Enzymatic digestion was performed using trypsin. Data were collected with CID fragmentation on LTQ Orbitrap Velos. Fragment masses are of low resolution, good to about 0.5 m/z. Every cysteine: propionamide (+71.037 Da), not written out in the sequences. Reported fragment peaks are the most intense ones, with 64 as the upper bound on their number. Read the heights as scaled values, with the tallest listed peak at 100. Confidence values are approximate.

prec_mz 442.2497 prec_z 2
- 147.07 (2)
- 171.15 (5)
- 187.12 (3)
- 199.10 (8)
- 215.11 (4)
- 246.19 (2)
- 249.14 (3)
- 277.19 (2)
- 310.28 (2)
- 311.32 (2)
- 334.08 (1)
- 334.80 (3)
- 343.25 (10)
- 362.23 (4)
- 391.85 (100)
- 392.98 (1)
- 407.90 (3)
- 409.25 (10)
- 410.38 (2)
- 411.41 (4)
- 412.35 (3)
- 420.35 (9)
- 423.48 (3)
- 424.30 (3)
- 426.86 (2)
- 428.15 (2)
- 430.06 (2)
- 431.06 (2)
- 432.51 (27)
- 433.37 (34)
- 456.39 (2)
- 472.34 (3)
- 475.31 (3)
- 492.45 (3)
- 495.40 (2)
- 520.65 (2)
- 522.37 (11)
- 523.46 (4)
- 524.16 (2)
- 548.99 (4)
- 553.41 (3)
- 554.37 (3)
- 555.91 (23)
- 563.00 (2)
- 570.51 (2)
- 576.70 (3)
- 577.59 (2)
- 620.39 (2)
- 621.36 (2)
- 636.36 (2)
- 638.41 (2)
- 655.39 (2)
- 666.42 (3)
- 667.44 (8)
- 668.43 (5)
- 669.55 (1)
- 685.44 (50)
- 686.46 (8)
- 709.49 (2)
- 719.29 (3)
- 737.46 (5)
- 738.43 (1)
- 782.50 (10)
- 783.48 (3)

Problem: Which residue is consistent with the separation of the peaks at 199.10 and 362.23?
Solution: The interval measures 163.13 and matches tyrosine (Y), residue mass 163.06.

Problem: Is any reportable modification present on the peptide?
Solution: No.

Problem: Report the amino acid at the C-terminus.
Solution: Lysine (K)

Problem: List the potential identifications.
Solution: TPYIYVK [firm]

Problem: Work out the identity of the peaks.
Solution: y6^2+ (391.85), y5 (685.44), prec-H2O^2+ (433.37), y4 (522.37), y5^2+ (343.25), y6 (782.50), y3 (409.25), b2 (199.10), y5 M+1 (686.46), y5-H2O (667.44), a2 (171.15), b6 (737.46), b3 (362.23), y4 M+1 (523.46), b4 (475.31), y6 M+1 (783.48), y1 (147.07), y3 M+1 (410.38), b6 M+1 (738.43)

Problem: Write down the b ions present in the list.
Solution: b2, b3, b4 and b6.

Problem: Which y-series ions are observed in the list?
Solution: y1, y3, y4, y5 and y6.

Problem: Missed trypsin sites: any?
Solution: The peptide contains none.